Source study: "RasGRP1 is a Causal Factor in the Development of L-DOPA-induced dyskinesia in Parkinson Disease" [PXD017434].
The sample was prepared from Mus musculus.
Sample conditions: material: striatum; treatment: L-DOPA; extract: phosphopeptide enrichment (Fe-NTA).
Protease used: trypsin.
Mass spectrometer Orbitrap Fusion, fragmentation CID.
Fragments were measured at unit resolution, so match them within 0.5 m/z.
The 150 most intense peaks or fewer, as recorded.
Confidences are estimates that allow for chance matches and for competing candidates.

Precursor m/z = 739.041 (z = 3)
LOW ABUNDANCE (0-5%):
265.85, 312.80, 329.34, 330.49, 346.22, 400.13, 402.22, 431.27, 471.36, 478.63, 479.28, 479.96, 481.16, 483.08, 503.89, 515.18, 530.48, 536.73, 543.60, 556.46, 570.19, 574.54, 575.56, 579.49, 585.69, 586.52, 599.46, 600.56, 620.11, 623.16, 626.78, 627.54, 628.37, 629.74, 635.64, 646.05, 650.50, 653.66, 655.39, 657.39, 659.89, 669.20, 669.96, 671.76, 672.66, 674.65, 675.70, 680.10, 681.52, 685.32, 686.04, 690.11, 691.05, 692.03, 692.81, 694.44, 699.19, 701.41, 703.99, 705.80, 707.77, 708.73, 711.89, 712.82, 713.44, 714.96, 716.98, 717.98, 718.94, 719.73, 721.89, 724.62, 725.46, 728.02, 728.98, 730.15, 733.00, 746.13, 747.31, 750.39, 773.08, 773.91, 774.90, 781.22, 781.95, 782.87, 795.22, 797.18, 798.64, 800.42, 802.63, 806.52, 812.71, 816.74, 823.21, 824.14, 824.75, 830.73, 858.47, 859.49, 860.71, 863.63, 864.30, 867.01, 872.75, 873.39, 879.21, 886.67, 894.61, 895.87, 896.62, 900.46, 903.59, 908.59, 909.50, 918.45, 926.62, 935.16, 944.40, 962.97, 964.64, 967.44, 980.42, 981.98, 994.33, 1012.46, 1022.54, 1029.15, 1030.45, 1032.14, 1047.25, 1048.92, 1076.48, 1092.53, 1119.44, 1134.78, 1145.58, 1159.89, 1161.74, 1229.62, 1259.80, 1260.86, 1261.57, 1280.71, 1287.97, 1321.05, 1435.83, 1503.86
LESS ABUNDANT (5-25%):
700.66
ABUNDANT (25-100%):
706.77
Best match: [+229.1629]-ATGPAPGPS[+79.9663]VDRETVAAPGR, leaning; alternatively [+229.1629]-ATGPAPGPSVDRET[+79.9663]VAAPGR, doubtful; alternatively [+229.1629]-AT[+79.9663]GPAPGPSVDRETVAAPGR, doubtful
Localization is not certain.
Source protein: Microtubule-associated protein 6 (Map6, Q7TSJ2) | Taxon: Mus musculus | Neutral mass: 2214.101 Da
Assignments, taking the likeliest candidate: y15^2 795.22 | b5 627.54 | precursor-98^3 706.77 | b5 M+1 628.37